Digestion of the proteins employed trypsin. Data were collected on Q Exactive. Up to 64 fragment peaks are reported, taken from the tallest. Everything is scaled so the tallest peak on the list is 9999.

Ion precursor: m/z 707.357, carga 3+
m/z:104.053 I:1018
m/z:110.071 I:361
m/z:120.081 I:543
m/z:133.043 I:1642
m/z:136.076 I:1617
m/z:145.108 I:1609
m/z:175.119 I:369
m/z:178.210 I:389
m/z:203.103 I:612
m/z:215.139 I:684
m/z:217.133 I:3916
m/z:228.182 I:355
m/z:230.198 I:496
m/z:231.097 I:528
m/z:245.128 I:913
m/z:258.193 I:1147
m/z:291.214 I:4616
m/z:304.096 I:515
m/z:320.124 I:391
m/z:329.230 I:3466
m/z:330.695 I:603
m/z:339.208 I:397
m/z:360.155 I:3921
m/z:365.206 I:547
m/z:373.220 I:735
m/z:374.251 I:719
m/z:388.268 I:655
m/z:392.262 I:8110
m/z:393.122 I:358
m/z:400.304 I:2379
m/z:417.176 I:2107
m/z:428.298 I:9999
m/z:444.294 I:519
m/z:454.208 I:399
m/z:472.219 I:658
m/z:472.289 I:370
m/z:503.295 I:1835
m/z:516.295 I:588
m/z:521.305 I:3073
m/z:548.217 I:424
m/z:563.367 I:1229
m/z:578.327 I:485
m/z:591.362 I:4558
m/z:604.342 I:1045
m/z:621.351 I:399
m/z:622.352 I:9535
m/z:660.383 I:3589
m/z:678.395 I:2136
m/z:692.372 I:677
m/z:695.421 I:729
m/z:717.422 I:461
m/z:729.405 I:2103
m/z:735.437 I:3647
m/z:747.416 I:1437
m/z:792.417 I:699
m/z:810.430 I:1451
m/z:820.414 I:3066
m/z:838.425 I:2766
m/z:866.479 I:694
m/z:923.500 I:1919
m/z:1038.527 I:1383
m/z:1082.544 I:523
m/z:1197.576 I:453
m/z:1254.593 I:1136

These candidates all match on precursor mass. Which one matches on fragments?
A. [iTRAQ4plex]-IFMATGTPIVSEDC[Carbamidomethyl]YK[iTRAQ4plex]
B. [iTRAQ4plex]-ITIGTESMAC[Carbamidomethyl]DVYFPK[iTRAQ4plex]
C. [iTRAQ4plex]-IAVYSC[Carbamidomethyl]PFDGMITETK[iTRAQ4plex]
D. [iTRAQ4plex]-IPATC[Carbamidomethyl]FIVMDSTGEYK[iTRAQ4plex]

The peptide is [iTRAQ4plex]-IAVYSC[Carbamidomethyl]PFDGMITETK[iTRAQ4plex] (C). Matching the b and y ions to the spectrum gives 3 for A, 3 for B, 17 for C and 3 for D.

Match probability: 0.99
Identified fragments: y1 = 291.21; y2 = 392.26; y3 = 521.31; y4 = 622.35; y5 = 735.44; y6 = 866.48; y7 = 923.50; y8 = 1038.53; b1 = 258.19; b2 = 329.23; b3 = 428.30; b4 = 591.36; b5 = 678.40; b6 = 838.43; b8 = 1082.54; b9 = 1197.58; b10 = 1254.59; y2-H2O = 374.25; y3-H2O = 503.30; y4-H2O = 604.34; y5-H2O = 717.42; b5-H2O = 660.38; b6-H2O = 820.41; a1 = 230.20; a3 = 400.30; a4 = 563.37; a6 = 810.43; int TE-CO = 203.10; int IT = 215.14; int PF-CO = 217.13; int TE = 231.10; int PF = 245.13; int DGM = 304.10; int FDG = 320.12; int PFD = 360.16; int PFDG = 417.18; int PFDGM = 548.22; immonium M = 104.05; immonium F = 120.08; immonium C(cam) = 133.04; immonium Y = 136.08; cleaved tag = 145.11